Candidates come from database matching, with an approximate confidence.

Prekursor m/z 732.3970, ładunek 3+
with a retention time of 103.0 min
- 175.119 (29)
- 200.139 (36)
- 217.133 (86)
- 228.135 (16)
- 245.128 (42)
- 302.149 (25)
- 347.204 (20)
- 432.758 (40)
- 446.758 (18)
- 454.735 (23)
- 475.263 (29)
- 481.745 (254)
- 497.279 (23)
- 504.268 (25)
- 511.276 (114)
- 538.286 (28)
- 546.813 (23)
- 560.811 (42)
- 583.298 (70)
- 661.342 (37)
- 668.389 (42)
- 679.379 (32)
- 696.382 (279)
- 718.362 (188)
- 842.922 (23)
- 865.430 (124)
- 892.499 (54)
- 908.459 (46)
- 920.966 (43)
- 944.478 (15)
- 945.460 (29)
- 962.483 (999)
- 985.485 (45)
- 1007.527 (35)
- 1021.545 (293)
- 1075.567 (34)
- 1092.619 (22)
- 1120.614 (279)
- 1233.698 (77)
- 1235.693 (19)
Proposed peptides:
1) LGQFHLPVEVIPFGWQATR [99%]
Mass error: +0.2 ppm
Share of listed intensity explained: 88%
Bond coverage: 12 of 18
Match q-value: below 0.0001
Source protein: Ribose-5-phosphate isomerase A (rpiA, A1B891)
Taxon: Paracoccus denitrificans
Marked peaks:
962.483 y8
1021.545 b9
696.382 b6
1120.614 b10
481.745 y8 2+
718.362 y6
865.430 y7
511.276 b9 2+
217.133 internal-PF-CO
1233.698 b11
583.298 b5
892.499 b8
668.389 a6
560.811 b10 2+
245.128 internal-PF
661.342 y5
1075.567 y9
175.119 y1
475.263 y4
945.460 y8-NH3
538.286 y9 2+
302.149 internal-PFG
1092.619 a10
347.204 y3
446.758 b8 2+
944.478 y8-H2O

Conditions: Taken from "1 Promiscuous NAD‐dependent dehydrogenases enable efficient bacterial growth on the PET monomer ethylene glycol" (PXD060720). Sample: Paracoccus denitrificans SD1. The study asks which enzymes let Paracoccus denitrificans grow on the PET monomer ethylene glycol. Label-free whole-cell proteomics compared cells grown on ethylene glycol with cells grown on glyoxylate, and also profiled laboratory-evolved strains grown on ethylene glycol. Conditions of this sample: material: cells. Protein cleavage by trypsin. Acquisition: HCD on Orbitrap Exploris 480.